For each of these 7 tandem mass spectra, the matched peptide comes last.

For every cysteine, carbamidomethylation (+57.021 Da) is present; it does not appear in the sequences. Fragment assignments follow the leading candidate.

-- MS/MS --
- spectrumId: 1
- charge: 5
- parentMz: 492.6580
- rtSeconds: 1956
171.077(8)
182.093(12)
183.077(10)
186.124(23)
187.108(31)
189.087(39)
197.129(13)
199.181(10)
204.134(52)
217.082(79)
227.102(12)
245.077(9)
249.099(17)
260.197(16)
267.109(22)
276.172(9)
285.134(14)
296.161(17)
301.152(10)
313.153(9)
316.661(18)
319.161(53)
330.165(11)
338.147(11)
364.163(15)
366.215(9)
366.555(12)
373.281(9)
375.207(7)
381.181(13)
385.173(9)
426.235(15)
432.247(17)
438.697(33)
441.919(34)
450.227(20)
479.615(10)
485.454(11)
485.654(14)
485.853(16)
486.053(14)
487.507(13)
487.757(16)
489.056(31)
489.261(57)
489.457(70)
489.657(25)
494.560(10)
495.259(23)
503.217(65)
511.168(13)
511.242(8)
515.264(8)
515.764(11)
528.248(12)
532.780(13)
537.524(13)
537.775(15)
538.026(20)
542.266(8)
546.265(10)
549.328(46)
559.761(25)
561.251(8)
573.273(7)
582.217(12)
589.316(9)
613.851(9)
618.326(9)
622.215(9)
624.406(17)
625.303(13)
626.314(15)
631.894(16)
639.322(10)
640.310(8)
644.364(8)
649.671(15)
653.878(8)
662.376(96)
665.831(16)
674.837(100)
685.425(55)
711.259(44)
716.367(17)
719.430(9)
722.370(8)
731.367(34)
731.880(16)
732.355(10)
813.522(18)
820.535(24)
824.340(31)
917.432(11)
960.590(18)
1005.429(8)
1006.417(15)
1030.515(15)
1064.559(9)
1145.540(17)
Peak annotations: 260.197 -> y2, 373.281 -> y3, 685.425 -> y6, 813.522 -> y7, 960.590 -> y8, 549.328 -> y9^2, 366.555 -> y9^3, 613.851 -> y10^2, 662.376 -> y11^2, 441.919 -> y11^3, 479.615 -> y12^3, 649.671 -> y16^3, 716.367 -> y18^3, 182.093 -> b2-18, 183.077 -> b2-17, 296.161 -> b3-17, 366.215 -> b4-18, 495.259 -> b5-18, 316.661 -> b6-18^2, 381.181 -> b7-18^2, 438.697 -> b8-18^2, 1005.429 -> b9-18, 1006.417 -> b9-17, 503.217 -> b9-18^2, 559.761 -> b10-18^2, 489.056 -> precursor-18^5, 313.153 -> internal PSQ, 338.147 -> internal AEH, 364.163 -> internal PEH, 426.235 -> internal PSQL, 639.322 -> internal PEHFK, 489.261 -> precursor-18^5 13C, 489.457 -> precursor-18^5 13C2, 489.657 -> precursor-18^5 13C3
Sequences that fit:
#1 QALAEHEDELPEHFKPSQLIK (99%)
Chemical formula: C110H171N29O35 | Precursor mass error: +1.8 ppm | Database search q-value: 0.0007

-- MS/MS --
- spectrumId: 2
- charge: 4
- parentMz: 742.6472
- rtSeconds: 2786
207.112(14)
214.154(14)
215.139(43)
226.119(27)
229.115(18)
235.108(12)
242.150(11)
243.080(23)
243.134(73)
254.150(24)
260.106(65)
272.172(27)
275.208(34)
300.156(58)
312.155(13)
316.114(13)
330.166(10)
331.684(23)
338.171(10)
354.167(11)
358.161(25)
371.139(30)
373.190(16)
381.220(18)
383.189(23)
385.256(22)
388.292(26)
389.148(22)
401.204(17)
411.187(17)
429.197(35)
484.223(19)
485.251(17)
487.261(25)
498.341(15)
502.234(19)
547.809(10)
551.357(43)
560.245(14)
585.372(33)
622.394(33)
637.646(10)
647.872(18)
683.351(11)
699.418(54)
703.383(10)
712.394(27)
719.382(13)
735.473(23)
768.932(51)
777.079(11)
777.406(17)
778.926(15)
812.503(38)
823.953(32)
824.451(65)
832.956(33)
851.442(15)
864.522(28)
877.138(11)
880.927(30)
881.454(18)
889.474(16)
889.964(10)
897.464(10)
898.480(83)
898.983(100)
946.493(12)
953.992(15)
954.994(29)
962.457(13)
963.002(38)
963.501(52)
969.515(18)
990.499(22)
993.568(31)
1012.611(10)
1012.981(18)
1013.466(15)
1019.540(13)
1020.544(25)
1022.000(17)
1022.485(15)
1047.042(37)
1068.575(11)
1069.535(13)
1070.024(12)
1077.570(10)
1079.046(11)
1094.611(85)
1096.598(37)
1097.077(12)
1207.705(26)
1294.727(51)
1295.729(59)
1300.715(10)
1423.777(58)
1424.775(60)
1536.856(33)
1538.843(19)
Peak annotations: 272.172 -> y2, 385.256 -> y3, 498.341 -> y4, 585.372 -> y5, 699.418 -> y6, 812.503 -> y7, 1012.611 -> y9, 1300.715 -> y11, 719.382 -> y12^2, 832.956 -> y14^2, 897.464 -> y15^2, 954.994 -> y16^2, 990.499 -> y17^2, 1047.042 -> y18^2, 1096.598 -> y19^2, 777.079 -> y20^3, 1022.000 -> b19^2, 823.953 -> y14-18^2, 824.451 -> y14-17^2, 1012.981 -> b19-18^2, 1013.466 -> b19-17^2, 1069.535 -> b20-18^2, 1070.024 -> b20-17^2, 300.156 -> internal LAD, 316.114 -> internal ADE, 429.197 -> internal LADE
Sequences that fit:
#1 GGPQSVIHVLADEVQHCQSILNSLLPR (99%)
Chemical formula: C128H211N39O40S | Precursor mass error: +6.8 ppm | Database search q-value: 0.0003

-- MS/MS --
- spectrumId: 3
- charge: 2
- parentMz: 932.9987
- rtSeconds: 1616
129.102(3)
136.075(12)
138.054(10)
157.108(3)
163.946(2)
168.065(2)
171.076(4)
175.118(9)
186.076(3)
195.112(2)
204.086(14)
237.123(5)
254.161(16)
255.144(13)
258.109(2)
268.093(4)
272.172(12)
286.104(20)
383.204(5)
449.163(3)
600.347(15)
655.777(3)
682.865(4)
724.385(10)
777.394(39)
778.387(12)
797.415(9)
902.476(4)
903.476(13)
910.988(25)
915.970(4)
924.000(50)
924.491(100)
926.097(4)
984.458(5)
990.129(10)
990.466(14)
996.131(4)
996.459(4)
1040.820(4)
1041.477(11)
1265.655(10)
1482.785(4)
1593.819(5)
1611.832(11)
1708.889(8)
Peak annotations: 175.118 -> y1, 272.172 -> y2, 600.347 -> y5, 1482.785 -> y13, 1611.832 -> y14, 1708.889 -> y15, 254.161 -> b2, 383.204 -> b3, 1265.655 -> b11, 682.865 -> b12^2, 1593.819 -> b14, 797.415 -> b14^2, 157.108 -> y1-18, 255.144 -> y2-17, 724.385 -> b13-18^2, 924.000 -> precursor-18^2, 924.491 -> precursor-17^2
Sequences that fit:
#1 RPELLTHSTTEVTQPR (90%)
Chemical formula: C79H133N25O27 | Precursor mass error: +1.4 ppm | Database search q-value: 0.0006

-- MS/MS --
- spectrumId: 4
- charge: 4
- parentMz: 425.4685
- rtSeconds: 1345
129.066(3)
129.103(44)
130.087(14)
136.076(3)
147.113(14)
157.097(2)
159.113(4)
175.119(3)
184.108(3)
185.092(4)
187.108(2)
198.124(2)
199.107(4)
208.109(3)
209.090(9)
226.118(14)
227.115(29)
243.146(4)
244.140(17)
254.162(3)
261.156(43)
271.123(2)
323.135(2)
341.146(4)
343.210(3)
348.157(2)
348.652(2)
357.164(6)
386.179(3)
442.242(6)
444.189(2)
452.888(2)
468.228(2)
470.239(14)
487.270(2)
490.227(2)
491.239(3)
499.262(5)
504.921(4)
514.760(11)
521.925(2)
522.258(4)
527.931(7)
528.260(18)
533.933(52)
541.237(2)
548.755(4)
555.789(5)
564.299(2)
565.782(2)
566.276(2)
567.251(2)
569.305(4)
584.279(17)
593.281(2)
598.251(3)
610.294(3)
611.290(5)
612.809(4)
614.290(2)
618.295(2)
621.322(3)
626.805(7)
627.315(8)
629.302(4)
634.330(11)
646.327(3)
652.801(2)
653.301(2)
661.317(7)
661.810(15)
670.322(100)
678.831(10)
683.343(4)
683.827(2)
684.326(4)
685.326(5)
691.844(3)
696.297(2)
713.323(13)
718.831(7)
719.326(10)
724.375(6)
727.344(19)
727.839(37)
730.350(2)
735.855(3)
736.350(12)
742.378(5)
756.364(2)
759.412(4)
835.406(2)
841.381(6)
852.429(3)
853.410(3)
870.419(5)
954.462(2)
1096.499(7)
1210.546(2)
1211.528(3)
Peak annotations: 147.113 -> y1, 261.156 -> y2, 490.227 -> y4, 646.327 -> y5, 759.412 -> y6, 565.782 -> y9^2, 678.831 -> y11^2, 452.888 -> y11^3, 504.921 -> y12^3, 533.933 -> y13^3, 187.108 -> b2, 343.210 -> b3, 569.305 -> b5, 683.343 -> b6, 129.103 -> y1-18, 130.087 -> y1-17, 243.146 -> y2-18, 629.302 -> y5-17, 742.378 -> y6-17, 670.322 -> y11-17^2, 159.113 -> a2, 323.135 -> internal PEN-18, 341.146 -> internal PEN, 386.179 -> internal RND, 470.239 -> internal SRPE, 499.262 -> internal LRND, 598.251 -> internal PENEQ
Sequences that fit:
#1 VSRPENEQLRNDNK (99%)
Chemical formula: C68H115N25O26 | Precursor mass error: +0.2 ppm | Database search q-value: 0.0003

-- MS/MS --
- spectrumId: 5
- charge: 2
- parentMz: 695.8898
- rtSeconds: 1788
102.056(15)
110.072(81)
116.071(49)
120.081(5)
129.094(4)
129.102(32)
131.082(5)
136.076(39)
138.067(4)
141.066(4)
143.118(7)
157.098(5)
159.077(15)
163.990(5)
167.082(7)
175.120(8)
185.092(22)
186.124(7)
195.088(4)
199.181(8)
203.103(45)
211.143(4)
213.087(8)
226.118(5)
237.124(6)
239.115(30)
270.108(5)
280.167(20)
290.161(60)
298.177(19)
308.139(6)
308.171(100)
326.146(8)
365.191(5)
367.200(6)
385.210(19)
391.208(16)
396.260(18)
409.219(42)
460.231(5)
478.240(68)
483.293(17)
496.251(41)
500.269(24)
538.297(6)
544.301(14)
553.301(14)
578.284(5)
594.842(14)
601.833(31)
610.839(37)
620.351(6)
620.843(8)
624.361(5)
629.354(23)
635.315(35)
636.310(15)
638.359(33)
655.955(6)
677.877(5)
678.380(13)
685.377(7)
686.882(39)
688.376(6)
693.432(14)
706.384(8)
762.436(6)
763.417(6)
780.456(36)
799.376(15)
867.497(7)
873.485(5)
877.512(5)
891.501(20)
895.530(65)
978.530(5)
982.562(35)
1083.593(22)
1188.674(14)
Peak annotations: 116.071 -> y1, 203.103 -> y2, 500.269 -> y5, 685.377 -> y7, 895.530 -> y9, 982.562 -> y10, 1083.593 -> y11, 610.839 -> y12^2, 308.171 -> b3, 409.219 -> b4, 496.251 -> b5, 706.384 -> b7, 763.417 -> b8, 891.501 -> b9, 538.297 -> b11^2, 1188.674 -> b12, 594.842 -> b12^2, 638.359 -> b13^2, 185.092 -> y2-18, 298.177 -> y3-18, 385.210 -> y4-18, 780.456 -> y8-18, 877.512 -> y9-18, 601.833 -> y12-18^2, 290.161 -> b3-18, 391.208 -> b4-18, 478.240 -> b5-18, 688.376 -> b7-18, 873.485 -> b9-18, 629.354 -> b13-18^2, 143.118 -> a2, 686.882 -> precursor-18^2, 186.124 -> internal GK, 211.143 -> internal PL, 239.115 -> internal HT, 326.146 -> internal HTS, 396.260 -> internal PLGK, 110.072 -> imm. H
Sequences that fit:
#1 GIHTSPLGKPSLSP (99%)
Chemical formula: C62H103N17O19 | Precursor mass error: +2.5 ppm | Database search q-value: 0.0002

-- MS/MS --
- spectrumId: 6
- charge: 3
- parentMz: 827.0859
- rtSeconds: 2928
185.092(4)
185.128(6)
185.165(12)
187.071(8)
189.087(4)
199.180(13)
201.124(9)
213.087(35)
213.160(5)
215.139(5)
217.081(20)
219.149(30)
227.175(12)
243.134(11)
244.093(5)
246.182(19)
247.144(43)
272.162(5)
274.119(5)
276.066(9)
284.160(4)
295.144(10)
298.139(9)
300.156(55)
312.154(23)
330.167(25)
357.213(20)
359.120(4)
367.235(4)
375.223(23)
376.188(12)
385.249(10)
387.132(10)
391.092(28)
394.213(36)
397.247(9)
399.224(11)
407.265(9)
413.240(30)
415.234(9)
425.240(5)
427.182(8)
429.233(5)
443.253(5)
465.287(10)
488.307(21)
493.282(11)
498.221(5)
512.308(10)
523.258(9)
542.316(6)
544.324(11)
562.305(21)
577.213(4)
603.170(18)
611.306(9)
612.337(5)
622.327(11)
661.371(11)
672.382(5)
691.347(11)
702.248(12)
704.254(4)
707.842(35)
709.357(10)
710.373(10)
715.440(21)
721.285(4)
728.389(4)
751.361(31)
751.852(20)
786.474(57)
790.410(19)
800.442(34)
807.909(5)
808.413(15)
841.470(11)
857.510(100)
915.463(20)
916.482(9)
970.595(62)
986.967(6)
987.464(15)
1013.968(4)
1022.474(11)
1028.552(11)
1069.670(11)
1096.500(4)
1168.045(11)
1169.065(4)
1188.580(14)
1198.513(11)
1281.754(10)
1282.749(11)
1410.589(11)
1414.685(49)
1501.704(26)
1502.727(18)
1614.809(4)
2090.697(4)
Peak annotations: 246.182 -> y2, 375.223 -> y3, 488.307 -> y4, 715.440 -> y6, 786.474 -> y7, 857.510 -> y8, 970.595 -> y9, 1069.670 -> y10, 1281.754 -> y12, 247.144 -> b2, 394.213 -> b3, 493.282 -> b4, 622.327 -> b5, 709.357 -> b6, 1198.513 -> b10, 1410.589 -> b12, 357.213 -> y3-18, 691.347 -> b6-18, 790.410 -> b7-18, 219.149 -> a2, 465.287 -> a4, 312.154 -> internal PDV, 376.188 -> internal FVE, 391.092 -> internal CDD, 399.224 -> internal DVIA, 425.240 -> internal PDVI, 427.182 -> internal DPDV, 523.258 -> internal FFVE, 1282.749 -> y12 13C
Sequences that fit:
#1 VFFVESVCDDPDVIAANILEVK (99%)
Chemical formula: C112H175N25O36S | Precursor mass error: +0.3 ppm | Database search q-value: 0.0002

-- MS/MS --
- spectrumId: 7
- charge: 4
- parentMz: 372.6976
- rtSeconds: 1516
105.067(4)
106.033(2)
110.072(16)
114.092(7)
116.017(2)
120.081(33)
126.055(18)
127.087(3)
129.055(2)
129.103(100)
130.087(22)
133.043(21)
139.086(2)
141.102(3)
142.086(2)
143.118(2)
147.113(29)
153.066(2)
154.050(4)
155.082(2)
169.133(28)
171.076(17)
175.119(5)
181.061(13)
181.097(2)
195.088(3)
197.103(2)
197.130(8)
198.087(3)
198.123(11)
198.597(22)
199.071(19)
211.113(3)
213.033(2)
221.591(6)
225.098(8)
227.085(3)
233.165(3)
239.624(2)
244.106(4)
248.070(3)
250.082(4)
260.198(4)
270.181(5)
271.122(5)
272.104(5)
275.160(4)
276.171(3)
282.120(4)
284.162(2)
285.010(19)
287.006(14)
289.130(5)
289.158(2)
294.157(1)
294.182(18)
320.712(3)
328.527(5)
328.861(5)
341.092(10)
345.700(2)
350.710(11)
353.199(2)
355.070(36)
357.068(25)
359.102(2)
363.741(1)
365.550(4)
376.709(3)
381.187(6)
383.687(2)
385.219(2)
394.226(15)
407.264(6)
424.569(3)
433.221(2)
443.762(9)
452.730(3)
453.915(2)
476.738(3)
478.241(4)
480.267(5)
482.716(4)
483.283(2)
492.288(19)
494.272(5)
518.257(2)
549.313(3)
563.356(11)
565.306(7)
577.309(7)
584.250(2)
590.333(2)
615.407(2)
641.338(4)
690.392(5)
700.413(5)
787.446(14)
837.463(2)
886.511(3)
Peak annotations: 147.113 -> y1, 294.182 -> y2, 407.264 -> y3, 563.356 -> y5, 700.413 -> y6, 350.710 -> y6^2, 787.446 -> y7, 394.226 -> y7^2, 886.511 -> y8, 443.762 -> y8^2, 492.288 -> y9^2, 328.527 -> y9^3, 424.569 -> y11^3, 129.103 -> y1-18, 130.087 -> y1-17, 276.171 -> y2-18, 385.219 -> y7-18^2, 483.283 -> y9-18^2, 199.071 -> b2-18, 359.102 -> b3-18, 584.250 -> b5-18, 482.716 -> b9-18^2, 270.181 -> internal GVI, 282.120 -> internal SHG, 284.162 -> internal PVS, 294.157 -> internal HGV, 381.187 -> internal VSHG, 478.241 -> internal PVSHG, 577.309 -> internal PVSHGV, 110.072 -> imm. H, 120.081 -> imm. F, 133.043 -> imm. C(cam), 328.861 -> y9^3 13C
Sequences that fit:
#1 ESCKPVSHGVIFK (99%)
Chemical formula: C66H106N18O19S | Precursor mass error: +0.7 ppm | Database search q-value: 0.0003

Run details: organism=Homo sapiens. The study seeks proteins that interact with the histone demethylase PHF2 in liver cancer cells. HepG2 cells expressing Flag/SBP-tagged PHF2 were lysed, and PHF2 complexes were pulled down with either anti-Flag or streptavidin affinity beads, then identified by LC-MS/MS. Experimental condition: strain: HepG2; material: cells; genotype: overexpression of Flag/SBP-tagged PHF2; extract: anti-Flag affinity pull-down; treatment: bait: Flag/SBP-PHF2. The proteins underwent trypsin digestion. The spectra come from Q Exactive, and fragmentation was by HCD.